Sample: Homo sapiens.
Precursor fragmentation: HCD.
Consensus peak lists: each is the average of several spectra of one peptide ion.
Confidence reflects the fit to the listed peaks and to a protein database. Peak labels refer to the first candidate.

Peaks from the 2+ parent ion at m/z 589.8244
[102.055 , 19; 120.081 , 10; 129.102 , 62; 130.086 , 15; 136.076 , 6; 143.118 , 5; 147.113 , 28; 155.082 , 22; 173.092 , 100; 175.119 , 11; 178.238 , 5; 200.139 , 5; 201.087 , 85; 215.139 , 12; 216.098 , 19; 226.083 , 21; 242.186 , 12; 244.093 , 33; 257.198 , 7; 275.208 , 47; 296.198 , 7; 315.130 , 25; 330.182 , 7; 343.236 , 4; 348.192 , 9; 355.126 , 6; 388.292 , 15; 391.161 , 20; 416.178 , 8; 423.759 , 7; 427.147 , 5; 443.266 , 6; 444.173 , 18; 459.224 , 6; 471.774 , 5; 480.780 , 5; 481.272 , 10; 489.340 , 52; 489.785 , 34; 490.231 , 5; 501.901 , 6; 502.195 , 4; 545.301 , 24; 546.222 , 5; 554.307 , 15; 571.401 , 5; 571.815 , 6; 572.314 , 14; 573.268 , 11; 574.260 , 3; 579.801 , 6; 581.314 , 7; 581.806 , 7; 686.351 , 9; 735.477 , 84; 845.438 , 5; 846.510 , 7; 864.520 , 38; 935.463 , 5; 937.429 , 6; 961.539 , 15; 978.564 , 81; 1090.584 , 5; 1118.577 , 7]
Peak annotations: 147.113 -> y1 +K; 275.208 -> y2 +K; 388.292 -> y3 +I; 489.340 -> y4 +T; 735.477 -> y6 +FV; 864.520 -> y7 +E; 978.564 -> y8 +N; 489.785 -> y8++; 554.307 -> y9++ +E; 201.087 -> b2 +AE; 315.130 -> b3 +N; 444.173 -> b4 +E; 129.102 -> y1-H2O; 130.086 -> y1-NH3; 257.198 -> y2-H2O; 846.510 -> y7-H2O; 423.759 -> y7-H2O++; 961.539 -> y8-NH3; 480.780 -> y8-H2O++; 481.272 -> y8-NH3++; 1090.584 -> y9-NH3; 545.301 -> y9-H2O++; 427.147 -> b4-NH3; 173.092 -> a2; 416.178 -> a4; 581.314 -> p-NH3++; 215.139 -> int(TI); 216.098 -> int(EN-CO); 226.083 -> int(EN-H2O); 242.186 -> int(IK); 244.093 -> int(EN); 330.182 -> int(FVT-H2O); 343.236 -> int(TIK); 348.192 -> int(FVT); 391.161 -> int(NEF); 490.231 -> int(NEFV); 102.055 -> imm. E; 120.081 -> imm. F; 581.806 -> p-NH3++ 13C
Peptide: AENEFVTIKK
Reliability: 0.50
Also possible: AENEFVTLKK (0.50)